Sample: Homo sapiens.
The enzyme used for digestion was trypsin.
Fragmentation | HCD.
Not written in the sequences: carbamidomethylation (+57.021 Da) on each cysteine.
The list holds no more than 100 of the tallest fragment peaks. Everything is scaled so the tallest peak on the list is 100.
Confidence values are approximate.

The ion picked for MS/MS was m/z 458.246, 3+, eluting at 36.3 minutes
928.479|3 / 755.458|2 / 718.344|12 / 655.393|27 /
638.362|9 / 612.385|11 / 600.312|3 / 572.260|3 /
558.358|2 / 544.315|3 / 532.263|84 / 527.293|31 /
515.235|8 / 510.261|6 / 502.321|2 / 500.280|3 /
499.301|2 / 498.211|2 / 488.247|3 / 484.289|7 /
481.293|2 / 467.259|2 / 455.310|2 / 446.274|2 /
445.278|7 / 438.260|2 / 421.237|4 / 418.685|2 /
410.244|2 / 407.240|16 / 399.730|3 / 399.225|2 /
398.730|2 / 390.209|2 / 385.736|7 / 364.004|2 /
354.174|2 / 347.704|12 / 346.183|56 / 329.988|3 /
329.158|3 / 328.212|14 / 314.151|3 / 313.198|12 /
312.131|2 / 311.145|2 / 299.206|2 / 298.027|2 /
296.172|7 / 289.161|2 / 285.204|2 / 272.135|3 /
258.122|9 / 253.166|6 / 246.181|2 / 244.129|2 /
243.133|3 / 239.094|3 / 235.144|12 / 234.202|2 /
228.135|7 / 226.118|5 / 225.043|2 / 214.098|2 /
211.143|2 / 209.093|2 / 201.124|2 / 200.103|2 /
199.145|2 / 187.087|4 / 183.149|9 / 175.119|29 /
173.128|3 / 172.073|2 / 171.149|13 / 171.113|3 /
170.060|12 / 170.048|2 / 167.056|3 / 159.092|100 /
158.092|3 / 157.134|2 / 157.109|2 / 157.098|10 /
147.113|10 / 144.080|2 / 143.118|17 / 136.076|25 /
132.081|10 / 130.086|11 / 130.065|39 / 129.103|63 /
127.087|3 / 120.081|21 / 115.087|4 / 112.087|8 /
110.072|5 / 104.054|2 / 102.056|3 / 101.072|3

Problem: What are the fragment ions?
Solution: 175.12 (y1+ +R) | 289.16 (y2+ +N) | 346.18 (y3+ +G) | 532.26 (y4+ +W) | 718.34 (y5+ +W) | 157.10 (b1+ +[Carbamyl]-L) | 313.20 (b2+ +R) | 527.29 (b4+ +VD) | 655.39 (b5+ +K) | 421.24 (b6++ +W) | 157.11 (y1-H2O+) | 158.09 (y1-NH3+) | 272.14 (y2-NH3+) | 329.16 (y3-NH3+) | 515.24 (y4-NH3+) | 258.12 (y4-NH3++) | 600.31 (y9-NH3++) | 296.17 (b2-NH3+) | 510.26 (b4-NH3+) | 638.36 (b5-NH3+) | 129.10 (a1+) | 285.20 (a2+) | 499.30 (a4+) | 172.07 (int(GN)) | 244.13 (int(DK)) | 112.09 (Imm-R-NH3) | 159.09 (Imm-W)

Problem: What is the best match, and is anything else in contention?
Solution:
1. [Carbamyl]-LRVDKWWGNR, probability 99%

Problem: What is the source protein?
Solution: Large ribosomal subunit protein uL6 (RPL9, P32969), residues 55 to 64.